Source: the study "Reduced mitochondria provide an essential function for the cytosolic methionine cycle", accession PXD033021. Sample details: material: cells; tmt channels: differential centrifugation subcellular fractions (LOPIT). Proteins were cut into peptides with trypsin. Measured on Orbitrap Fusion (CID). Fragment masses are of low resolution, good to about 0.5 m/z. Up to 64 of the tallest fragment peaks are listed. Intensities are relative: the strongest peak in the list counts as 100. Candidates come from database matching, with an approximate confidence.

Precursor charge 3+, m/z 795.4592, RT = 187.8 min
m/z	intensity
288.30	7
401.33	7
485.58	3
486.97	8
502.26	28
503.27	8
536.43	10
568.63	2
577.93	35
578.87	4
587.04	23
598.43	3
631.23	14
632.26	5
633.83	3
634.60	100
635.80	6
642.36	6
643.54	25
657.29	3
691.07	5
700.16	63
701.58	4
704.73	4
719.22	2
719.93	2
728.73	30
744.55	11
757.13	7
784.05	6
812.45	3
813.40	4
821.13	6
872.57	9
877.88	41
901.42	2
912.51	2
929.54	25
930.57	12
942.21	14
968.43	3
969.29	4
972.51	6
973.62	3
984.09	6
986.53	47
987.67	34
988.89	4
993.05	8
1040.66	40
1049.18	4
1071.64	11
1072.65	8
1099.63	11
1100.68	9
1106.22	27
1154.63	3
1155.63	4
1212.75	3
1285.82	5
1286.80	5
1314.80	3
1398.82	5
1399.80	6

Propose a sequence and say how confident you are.
1) [TMT6plex]-ADLLSGDAVTLLGGQLETLLR (0.99)

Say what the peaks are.
288.30 = y2, 401.33 = y3, 502.26 = y4, 631.23 = y5, 744.55 = y6, 872.57 = y7, 929.54 = y8, 986.53 = y9, 1099.63 = y10, 1212.75 = y11, 657.29 = y12^2+, 642.36 = b4, 901.42 = b7, 972.51 = b8, 1071.64 = b9, 536.43 = b9^2+, 587.04 = b10^2+, 1285.82 = b11, 643.54 = b11^2+, 1398.82 = b12, 700.16 = b12^2+, 728.73 = b13^2+, 757.13 = b14^2+, 821.13 = b15^2+, 877.88 = b16^2+, 942.21 = b17^2+, 1049.18 = b19^2+, 912.51 = y8-NH3, 1154.63 = b10-H2O, 577.93 = b10-H2O^2+, 634.60 = b11-H2O^2+, 691.07 = b12-H2O^2+, 503.27 = y4 isotope, 632.26 = y5 isotope, 930.57 = y8 isotope, 973.62 = b8 isotope, 987.67 = y9 isotope, 1072.65 = b9 isotope, 1100.68 = y10 isotope, 1286.80 = b11 isotope

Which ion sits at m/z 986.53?
mz=986.53; ion=y9; description=the last 9 residues (GGQLETLLR), charge 1+

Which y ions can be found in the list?
y2, y3, y4, y5, y6, y7, y8, y9, y10, y11 and y12.